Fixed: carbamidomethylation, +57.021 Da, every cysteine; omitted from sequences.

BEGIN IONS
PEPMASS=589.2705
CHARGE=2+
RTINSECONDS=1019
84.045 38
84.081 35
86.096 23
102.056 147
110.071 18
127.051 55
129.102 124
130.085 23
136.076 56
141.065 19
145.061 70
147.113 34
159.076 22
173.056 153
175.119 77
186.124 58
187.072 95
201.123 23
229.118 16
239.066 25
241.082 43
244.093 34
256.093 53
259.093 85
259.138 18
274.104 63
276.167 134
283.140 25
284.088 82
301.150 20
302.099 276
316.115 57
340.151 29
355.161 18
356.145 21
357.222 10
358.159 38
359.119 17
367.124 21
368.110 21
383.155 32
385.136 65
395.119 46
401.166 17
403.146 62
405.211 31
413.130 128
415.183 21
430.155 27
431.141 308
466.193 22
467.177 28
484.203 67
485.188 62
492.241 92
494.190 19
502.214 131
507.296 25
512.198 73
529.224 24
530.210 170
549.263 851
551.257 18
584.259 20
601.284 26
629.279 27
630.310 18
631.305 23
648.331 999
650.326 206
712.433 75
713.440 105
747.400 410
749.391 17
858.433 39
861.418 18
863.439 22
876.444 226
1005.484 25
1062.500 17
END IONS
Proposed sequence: N[Deamidated]GEEVVGSETR - confident
PTMs: deamidation on N1
Formula: C46H76N14O22
Monoisotopic mass: 1176.5259 Da
Precursor mass error: +0.5 ppm
Backbone bonds with an ion: 10 of 10
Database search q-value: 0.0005
Source protein: Protein RecA (recA, Q7N7A6)
Protein's organism: Photorhabdus laumondii
Measured neutral mass: 1176.526 Da
Order not fixed by the main ion series: none
Fragment ions:
y1	175.119
y2	276.167
y3	405.211
y4	492.241
y5	549.263
y6	648.331
y7	747.400
y8	876.444
y9	1005.484
y10	1062.500
b2	173.056
b3	302.099
b4	431.141
b5	530.210
b6	629.279
y2-NH3	259.138
y6-NH3	631.305
y8-H2O	858.433
b3-H2O	284.088
b4-H2O	413.130
b5-H2O	512.198
a2	145.061
a3	274.104
a4	403.146
a5	502.214
a6	601.284
internal-GE-CO	159.076
internal-GE	187.072
internal-EV-CO	201.123
internal-EV	229.118
internal-EE-H2O	241.082
internal-EE	259.093
internal-GEE	316.115
internal-EEV-H2O	340.151
internal-EEV	358.159
internal-GEEV	415.183
immonium E-H2O	84.045
immonium E	102.056

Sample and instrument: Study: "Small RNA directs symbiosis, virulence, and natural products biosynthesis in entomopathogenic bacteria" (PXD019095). Sample organism: Photorhabdus laumondii. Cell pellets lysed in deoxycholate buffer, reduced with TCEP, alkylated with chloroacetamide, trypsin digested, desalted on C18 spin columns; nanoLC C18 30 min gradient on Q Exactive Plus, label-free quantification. Protease used: trypsin.